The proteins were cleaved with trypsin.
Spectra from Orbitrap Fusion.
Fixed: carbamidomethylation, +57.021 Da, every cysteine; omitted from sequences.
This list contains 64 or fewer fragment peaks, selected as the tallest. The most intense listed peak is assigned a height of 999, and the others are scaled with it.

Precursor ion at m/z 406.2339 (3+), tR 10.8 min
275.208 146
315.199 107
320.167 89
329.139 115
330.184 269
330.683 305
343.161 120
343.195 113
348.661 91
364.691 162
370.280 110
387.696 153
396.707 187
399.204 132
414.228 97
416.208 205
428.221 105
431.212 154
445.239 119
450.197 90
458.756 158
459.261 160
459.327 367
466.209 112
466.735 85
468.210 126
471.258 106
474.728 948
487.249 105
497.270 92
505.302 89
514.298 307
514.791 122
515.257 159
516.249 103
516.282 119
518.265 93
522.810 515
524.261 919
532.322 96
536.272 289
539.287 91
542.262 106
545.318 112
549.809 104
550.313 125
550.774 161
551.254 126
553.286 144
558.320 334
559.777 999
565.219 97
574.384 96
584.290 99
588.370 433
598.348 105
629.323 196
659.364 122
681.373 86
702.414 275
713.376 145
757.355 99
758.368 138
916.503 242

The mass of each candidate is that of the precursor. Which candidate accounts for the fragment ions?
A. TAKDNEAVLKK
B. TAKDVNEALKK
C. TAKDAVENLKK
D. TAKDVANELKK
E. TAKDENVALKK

Choice B (TAKDVNEALKK).

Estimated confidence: firm, 99%
Peaks accounted for:
275.208: y2
459.327: y4
588.370: y5
702.414: y6
916.503: y8
458.756: y8++
522.810: y9++
558.320: y10++
416.208: b4
629.323: b6
758.368: b7
370.280: y3-H2O
343.195: y6-NH3++
514.298: y9-NH3++
549.809: y10-NH3++
497.270: b5-H2O
343.161: int. VNE
459.261: y8++ 13C
550.313: y10-NH3++ 13C